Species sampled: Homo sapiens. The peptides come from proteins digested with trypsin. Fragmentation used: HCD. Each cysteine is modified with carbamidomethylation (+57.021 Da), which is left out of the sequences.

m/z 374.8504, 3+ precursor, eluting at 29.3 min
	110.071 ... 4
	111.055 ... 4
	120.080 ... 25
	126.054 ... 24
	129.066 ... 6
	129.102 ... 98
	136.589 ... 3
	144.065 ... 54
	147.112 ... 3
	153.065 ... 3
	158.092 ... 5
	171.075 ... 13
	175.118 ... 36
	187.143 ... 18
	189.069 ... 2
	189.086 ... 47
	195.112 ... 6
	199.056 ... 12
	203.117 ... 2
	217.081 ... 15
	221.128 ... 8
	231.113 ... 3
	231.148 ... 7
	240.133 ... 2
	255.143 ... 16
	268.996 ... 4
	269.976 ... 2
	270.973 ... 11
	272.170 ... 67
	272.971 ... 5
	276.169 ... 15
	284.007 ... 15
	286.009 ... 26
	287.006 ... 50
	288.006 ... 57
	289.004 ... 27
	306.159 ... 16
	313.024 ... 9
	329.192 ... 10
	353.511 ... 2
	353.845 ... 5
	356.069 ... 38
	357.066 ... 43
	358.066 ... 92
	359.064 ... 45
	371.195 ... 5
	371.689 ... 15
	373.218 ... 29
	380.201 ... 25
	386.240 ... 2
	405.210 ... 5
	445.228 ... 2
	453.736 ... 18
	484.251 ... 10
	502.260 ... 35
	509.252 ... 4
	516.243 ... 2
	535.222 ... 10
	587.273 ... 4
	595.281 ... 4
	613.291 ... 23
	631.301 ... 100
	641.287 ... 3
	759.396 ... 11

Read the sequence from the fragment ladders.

The precursor ion (m/z 374.8504, charge 3+) has a neutral mass of 1121.529 Da.

y ladder as read from the C-terminus, with water plus a proton (19.018) as the base:
y1 175.118: +156.100 = R
y2 272.170: +97.052 = P
y3 373.218: +101.048 = T
y4 502.260: +129.042 = E
y5 631.301: +129.041 = E
y6 759.396: +128.095 = K
From the final y ion to the full peptide (MH+): 363.14 = a gap (residues unknown)

Partial sequence: [gap 363.14]KEETPR.

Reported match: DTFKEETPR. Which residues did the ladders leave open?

DTF weighs 363.143, for the gap of 363.14.
Whole peptide: calculated 1121.535 Da, measured 1121.529.

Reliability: 99%
Assignments:
imm. F	120.080
y2^2	136.589
y1-NH3	158.092
y1	175.118
a2	189.086
b2	217.081
y2-NH3	255.143
y2	272.170
y6-H2O^2	371.195
y6-NH3^2	371.689
y3	373.218
y6^2	380.201
internal-FKE	405.210
y7^2	453.736
y4-H2O	484.251
y4	502.260
y5-H2O	613.291
y5	631.301
y6	759.396